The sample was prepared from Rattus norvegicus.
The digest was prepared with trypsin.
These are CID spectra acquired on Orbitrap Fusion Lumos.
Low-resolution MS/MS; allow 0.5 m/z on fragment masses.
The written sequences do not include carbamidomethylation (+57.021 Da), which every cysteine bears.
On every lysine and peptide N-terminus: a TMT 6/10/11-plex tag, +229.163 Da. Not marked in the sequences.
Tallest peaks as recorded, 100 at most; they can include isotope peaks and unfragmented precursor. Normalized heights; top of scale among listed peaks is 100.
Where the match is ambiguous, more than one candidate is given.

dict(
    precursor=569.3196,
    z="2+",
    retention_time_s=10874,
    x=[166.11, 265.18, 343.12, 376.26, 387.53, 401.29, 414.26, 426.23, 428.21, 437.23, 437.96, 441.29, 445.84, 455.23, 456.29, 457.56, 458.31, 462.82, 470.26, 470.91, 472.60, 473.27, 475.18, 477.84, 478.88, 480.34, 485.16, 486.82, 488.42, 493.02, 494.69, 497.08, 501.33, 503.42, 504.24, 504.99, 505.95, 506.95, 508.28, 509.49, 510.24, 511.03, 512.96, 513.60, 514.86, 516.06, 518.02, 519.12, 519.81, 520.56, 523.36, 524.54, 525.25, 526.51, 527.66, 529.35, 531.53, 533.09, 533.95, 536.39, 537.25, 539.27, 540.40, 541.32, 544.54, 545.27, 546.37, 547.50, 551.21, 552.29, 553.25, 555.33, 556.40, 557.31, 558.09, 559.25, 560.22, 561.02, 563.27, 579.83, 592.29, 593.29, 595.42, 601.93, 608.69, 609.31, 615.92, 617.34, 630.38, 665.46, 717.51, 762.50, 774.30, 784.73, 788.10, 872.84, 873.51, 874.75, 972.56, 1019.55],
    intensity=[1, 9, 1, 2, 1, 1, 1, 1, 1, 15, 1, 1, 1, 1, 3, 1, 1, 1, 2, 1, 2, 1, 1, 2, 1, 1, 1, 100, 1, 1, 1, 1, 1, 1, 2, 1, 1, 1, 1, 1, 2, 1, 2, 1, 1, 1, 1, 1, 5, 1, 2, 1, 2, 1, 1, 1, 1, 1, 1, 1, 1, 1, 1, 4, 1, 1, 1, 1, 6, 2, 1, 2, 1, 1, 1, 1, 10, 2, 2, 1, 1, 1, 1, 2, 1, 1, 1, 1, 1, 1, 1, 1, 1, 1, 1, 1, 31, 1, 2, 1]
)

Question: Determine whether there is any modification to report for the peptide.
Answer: Nope.

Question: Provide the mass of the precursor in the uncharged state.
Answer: Subtract 1.00728 from the m/z and multiply the result by 2: 1136.625 Da.

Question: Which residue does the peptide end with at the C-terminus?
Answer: Phenylalanine (F)

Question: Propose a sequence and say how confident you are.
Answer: AISESGVVF (confidence 99%)

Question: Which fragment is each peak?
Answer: 265.18 (y(2)); 560.22 (precursor-H2O++); 873.51 (b(7)); 972.56 (b(8))

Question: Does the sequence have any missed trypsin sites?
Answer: There are none.